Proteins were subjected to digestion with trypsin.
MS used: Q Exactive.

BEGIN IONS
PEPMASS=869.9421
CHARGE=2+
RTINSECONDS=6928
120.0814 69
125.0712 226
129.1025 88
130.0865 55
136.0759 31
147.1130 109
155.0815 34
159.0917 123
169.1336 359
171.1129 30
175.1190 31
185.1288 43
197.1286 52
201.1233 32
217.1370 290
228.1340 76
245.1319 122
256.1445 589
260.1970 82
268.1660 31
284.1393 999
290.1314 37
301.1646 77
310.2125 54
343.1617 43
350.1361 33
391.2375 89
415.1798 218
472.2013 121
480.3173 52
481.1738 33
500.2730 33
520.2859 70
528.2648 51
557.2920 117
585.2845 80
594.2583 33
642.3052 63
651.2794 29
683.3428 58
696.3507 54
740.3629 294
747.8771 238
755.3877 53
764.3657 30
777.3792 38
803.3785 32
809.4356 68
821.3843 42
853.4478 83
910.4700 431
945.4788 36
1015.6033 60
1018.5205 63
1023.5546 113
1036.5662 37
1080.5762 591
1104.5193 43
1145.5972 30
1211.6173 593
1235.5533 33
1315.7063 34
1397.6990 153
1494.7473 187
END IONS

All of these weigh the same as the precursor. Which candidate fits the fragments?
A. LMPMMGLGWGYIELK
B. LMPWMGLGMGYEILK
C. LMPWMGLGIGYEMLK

The peptide is LMPWMGLGIGYEMLK (C). Compare the matched b and y ions: 6 for A, 12 for B and 15 for C.

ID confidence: almost certain, 99%
Fragment assignments: y1-H2O (129.1025) | y1-NH3 (130.0865) | imm(Y) (136.0759) | y1 (147.1130) | imm(W) (159.0917) | GL internal (171.1129) | a2 (217.1370) | GLG internal (228.1340) | b2 (245.1319) | PW-CO internal (256.1445) | y2 (260.1970) | PW internal (284.1393) | GYE internal (350.1361) | y3 (391.2375) | MPW internal (415.1798) | PWMG internal (472.2013) | GYEM internal (481.1738) | a4 (500.2730) | b4 (528.2648) | PWMGL internal (585.2845) | PWMGLG internal (642.3052) | y5 (683.3428) | y6 (740.3629) | y13²⁺ (747.8771) | y7 (853.4478) | y8 (910.4700) | y9 (1023.5546) | y10 (1080.5762) | y11 (1211.6173) | y12 (1397.6990) | y13 (1494.7473)